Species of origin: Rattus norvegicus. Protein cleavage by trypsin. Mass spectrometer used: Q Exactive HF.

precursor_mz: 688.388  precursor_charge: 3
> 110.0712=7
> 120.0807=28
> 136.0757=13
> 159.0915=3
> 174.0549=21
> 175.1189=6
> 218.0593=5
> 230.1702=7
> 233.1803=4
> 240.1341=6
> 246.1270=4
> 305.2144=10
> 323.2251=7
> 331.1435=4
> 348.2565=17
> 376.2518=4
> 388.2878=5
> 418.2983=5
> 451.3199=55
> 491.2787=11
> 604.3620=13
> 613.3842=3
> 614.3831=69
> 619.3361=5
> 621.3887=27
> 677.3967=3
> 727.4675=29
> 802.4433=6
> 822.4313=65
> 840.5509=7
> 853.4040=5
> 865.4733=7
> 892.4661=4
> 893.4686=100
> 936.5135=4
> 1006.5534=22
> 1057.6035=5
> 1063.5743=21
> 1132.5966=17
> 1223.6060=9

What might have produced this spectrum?
(+304.21)-ADIW(+31.99)ALGC(+57.02)LLYK(+304.21)
Probability correct: 0.90

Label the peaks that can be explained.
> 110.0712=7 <n/a>
> 120.0807=28 <n/a>
> 136.0757=13 <imm. Y>
> 159.0915=3 <imm. W>
> 174.0549=21 <n/a>
> 175.1189=6 <n/a>
> 218.0593=5 <int GC(+57.02)>
> 230.1702=7 <n/a>
> 233.1803=4 <n/a>
> 240.1341=6 <n/a>
> 246.1270=4 <n/a>
> 305.2144=10 <whole tag>
> 323.2251=7 <n/a>
> 331.1435=4 <int LGC(+57.02)>
> 348.2565=17 <a1>
> 376.2518=4 <b1>
> 388.2878=5 <n/a>
> 418.2983=5 <n/a>
> 451.3199=55 <y1>
> 491.2787=11 <b2>
> 604.3620=13 <b3>
> 613.3842=3 <n/a>
> 614.3831=69 <y2>
> 619.3361=5 <n/a>
> 621.3887=27 <n/a>
> 677.3967=3 <n/a>
> 727.4675=29 <y3>
> 802.4433=6 <n/a>
> 822.4313=65 <b4>
> 840.5509=7 <y4>
> 853.4040=5 <n/a>
> 865.4733=7 <a5>
> 892.4661=4 <n/a>
> 893.4686=100 <b5>
> 936.5135=4 <n/a>
> 1006.5534=22 <b6>
> 1057.6035=5 <y6>
> 1063.5743=21 <b7>
> 1132.5966=17 <n/a>
> 1223.6060=9 <b8>

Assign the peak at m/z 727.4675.
m/z 727.4675 corresponds to y3, i.e. the last 3 residues (LYK), charge 1+.

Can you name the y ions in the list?
y1, y2, y3, y4 and y6.